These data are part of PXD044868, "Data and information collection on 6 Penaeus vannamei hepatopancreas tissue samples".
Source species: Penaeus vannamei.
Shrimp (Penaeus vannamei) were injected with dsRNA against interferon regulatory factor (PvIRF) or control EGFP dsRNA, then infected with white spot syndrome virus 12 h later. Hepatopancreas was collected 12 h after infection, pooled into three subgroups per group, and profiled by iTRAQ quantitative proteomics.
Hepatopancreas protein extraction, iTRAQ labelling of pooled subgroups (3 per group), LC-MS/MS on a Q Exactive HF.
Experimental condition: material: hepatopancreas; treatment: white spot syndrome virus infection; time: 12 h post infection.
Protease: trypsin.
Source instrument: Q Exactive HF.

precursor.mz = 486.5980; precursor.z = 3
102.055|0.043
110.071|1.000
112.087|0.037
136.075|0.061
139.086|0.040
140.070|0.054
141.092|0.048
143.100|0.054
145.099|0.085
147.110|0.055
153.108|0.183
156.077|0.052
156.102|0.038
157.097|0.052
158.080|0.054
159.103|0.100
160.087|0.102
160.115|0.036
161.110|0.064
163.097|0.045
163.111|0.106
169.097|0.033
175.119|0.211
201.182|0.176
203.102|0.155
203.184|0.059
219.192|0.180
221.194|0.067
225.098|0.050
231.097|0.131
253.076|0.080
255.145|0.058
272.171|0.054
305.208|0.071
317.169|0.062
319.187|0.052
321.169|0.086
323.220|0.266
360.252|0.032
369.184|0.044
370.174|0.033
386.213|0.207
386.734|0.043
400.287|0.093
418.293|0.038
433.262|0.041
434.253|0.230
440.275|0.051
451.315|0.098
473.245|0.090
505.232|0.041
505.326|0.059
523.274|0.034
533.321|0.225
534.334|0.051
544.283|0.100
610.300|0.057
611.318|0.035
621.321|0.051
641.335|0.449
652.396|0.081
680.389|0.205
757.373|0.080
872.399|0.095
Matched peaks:
102.055 Imm-E
110.071 Imm-H
112.087 Imm-R-NH3
169.097 int. PA
175.119 y1
255.145 y2-NH3
272.171 y2
321.169 y6^2
369.184 y3-NH3
370.174 int. PASN
386.213 y3
434.253 b1
473.245 y4
505.326 a2
533.321 b2
544.283 y5
641.335 y6
652.396 a3
680.389 b3
Putative peptide: [iTRAQ8plex]-EVFHPASNPR
Estimated probability: 99%
Modifications: an iTRAQ 8-plex tag on the N-terminus
Chemical formula: C58[13C]7H100N19[15N]O18
Theoretical neutral mass: 1456.7730 Da
Mass error: -0.5 ppm
Observed mass: 1456.772 Da
Stretches of unproven order: none
Likely interfering peptide: [iTRAQ8plex]-TELTVSHDFSHPNR (4+), giving y4 523.274, y5 610.300, y6 757.373, y7 872.399